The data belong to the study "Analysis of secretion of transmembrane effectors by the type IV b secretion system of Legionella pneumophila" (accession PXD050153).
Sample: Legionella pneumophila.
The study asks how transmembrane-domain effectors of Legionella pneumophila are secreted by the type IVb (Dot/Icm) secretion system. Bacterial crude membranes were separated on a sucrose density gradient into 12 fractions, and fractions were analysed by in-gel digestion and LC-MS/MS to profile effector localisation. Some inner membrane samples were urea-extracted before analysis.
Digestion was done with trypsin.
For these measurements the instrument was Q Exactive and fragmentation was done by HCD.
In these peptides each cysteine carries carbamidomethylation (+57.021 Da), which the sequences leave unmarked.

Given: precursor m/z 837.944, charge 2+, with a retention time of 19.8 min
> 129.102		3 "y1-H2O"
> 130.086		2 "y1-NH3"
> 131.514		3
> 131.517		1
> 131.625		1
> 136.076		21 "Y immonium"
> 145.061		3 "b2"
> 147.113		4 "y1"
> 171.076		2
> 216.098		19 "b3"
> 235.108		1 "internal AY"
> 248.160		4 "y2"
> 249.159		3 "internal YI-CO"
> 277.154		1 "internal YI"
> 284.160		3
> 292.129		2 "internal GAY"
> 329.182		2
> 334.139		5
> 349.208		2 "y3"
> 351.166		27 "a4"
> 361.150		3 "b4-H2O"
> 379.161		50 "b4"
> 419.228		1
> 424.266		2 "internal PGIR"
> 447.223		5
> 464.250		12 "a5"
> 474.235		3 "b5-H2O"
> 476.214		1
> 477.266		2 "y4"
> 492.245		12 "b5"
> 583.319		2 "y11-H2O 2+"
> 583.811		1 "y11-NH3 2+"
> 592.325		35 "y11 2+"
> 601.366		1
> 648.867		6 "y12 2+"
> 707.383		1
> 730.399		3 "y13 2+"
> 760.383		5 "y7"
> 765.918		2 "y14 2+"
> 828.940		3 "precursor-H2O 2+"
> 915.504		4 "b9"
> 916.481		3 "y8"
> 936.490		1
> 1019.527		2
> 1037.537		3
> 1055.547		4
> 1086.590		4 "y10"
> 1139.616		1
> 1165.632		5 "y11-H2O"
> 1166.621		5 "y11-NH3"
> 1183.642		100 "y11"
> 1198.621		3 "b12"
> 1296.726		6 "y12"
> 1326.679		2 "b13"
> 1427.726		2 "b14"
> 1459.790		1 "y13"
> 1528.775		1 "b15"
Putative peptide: SGAYIPGIRPGEQTTK [99%]
Modifications: none; Molecular formula: C73H119N21O24; Calculated mass: 1673.8737 Da; Share of listed intensity explained: 90%; Bonds covered: 11 of 15; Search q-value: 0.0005; From protein: Protein translocase subunit SecY (secY, A0A2S6FBB3); Neutral mass: 1673.873 Da